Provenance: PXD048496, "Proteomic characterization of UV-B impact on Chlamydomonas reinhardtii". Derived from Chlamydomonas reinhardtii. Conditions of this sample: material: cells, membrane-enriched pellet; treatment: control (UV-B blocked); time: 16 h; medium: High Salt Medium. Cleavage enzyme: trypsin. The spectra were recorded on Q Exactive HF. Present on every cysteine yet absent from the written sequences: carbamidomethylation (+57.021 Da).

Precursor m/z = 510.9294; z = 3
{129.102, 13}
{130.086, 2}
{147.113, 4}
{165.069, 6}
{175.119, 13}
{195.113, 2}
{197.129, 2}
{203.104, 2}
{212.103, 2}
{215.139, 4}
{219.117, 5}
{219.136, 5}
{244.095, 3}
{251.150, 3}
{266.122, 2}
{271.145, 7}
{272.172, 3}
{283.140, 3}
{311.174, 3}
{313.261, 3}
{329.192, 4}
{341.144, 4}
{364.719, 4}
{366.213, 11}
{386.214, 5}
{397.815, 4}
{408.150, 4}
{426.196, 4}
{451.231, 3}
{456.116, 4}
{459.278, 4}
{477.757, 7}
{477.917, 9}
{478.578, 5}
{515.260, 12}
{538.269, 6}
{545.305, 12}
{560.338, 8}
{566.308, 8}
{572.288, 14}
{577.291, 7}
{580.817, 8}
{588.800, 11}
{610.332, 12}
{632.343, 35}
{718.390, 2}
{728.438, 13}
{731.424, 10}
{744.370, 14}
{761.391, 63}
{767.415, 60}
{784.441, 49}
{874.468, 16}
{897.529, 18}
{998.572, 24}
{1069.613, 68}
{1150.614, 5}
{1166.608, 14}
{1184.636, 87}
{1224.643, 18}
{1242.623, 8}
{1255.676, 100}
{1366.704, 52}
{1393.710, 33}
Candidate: M(+15.99)QADATLPVEQRR (near certain)
Molecular formula: C62H107N21O22S
Error: +2.8 ppm
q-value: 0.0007
Protein match: Mitochondrial substrate carrier protein (CHLRE_16g672650v5, A0A2K3CVN0)
Location: 109-121
Precursor neutral mass: 1529.766 Da
Peak assignments: y(1) (175.119), int PV (197.129), b(2)-CH4SO (212.103), int TL (215.139), b(3)-CH4SO (283.140), y(3) (459.278), int PVEQR (610.332), y(6)-NH3 (767.415), y(6) (784.441), y(7) (897.529), y(8) (998.572), y(9) (1069.613), y(10) (1184.636), y(11) (1255.676), y(12)-NH3 (1366.704)